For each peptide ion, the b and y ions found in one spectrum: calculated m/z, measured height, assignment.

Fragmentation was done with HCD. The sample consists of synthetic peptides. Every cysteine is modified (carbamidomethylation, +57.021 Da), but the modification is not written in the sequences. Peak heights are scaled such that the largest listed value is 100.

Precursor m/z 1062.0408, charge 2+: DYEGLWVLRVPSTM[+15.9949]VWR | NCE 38
175.119, 100.0 (y1+)
465.162, 56.4 (b4+)
279.098, 50.5 (b2+)
578.246, 38.8 (b5+)
1132.579, 38.1 (b9+)
764.325, 31.4 (b6+)
408.140, 22.7 (b3+)
460.267, 14.7 (y3+)
361.198, 14.3 (y2+)
1231.647, 10.9 (b10+)
863.393, 10.3 (b7+)

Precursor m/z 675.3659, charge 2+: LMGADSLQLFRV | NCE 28
1105.600, 100.0 (y10+)
977.541, 30.8 (y8+)
245.132, 25.2 (b2+)
662.398, 24.7 (y5+)
862.515, 24.5 (y7+)
302.153, 20.2 (b3+)
534.340, 18.1 (y4+)
421.256, 15.3 (y3+)
274.187, 13.3 (y2+)
775.482, 11.8 (y6+)
1236.641, 10.2 (y11+)
1048.579, 10.2 (y9+)
618.824, 7.8 (y11++)
488.217, 4.6 (b5+)
373.190, 4.1 (b4+)
816.392, 2.3 (b8+)
575.249, 2.0 (b6+)
688.333, 1.5 (b7+)
616.826, 1.3 (b11++)
553.304, 0.8 (y10++)
929.476, 0.7 (b9+)
1076.544, 0.5 (b10+)
524.793, 0.4 (y9++)

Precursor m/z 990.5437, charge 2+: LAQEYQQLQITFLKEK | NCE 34
404.250, 100.0 (y3+)
765.451, 90.8 (y6+)
442.230, 81.5 (b4+)
147.113, 74.7 (y1+)
185.128, 69.1 (b2+)
313.187, 58.8 (b3+)
276.155, 57.5 (y2+)
664.403, 56.1 (y5+)
1119.677, 54.6 (y9+)
878.535, 53.8 (y7+)
517.334, 49.1 (y4+)
1006.593, 29.6 (y8+)
1247.736, 28.4 (y10+)